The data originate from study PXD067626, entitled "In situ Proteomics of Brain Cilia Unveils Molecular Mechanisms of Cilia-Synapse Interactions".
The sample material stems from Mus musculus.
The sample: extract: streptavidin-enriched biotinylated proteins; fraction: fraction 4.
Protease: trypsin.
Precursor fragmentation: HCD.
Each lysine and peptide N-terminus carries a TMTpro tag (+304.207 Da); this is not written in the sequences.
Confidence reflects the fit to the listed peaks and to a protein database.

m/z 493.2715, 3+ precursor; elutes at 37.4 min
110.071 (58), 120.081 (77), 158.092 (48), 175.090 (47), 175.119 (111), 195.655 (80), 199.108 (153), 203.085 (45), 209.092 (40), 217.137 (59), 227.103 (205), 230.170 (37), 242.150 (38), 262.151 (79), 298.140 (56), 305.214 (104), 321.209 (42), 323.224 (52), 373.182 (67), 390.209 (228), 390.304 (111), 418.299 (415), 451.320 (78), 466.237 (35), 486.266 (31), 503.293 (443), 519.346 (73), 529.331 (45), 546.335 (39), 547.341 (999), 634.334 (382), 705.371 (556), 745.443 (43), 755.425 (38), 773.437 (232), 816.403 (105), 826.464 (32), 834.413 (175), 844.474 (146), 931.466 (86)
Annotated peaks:
175.119 y(1)
262.151 y(2)
390.209 y(3)
503.293 y(4)
634.334 y(5)
705.371 y(6)
834.413 y(7)
931.466 y(8)
466.237 y(8)++
418.299 b(1)
547.341 b(2)
773.437 b(4)
844.474 b(5)
158.092 y(1)-NH3
373.182 y(3)-NH3
486.266 y(4)-NH3
816.403 y(7)-H2O
529.331 b(2)-H2O
755.425 b(4)-H2O
826.464 b(5)-H2O
390.304 a(1)
519.346 a(2)
745.443 a(4)
175.090 AM-CO internal
199.108 EP-CO internal
203.085 AM internal
209.092 EP-H2O internal
227.103 EP internal
242.150 LQ internal
298.140 PEA internal
305.214 whole tag
Hits:
- IEPEAMLQSR 0.99
Molecular formula: C57[13C]7H109N15[15N]2O20S; Error: -0.3 ppm; From protein: Band 4.1-like protein 1 (Epb41l1, Q9Z2H5); Precursor neutral mass: 1476.793 Da; Residues the ladder does not order: none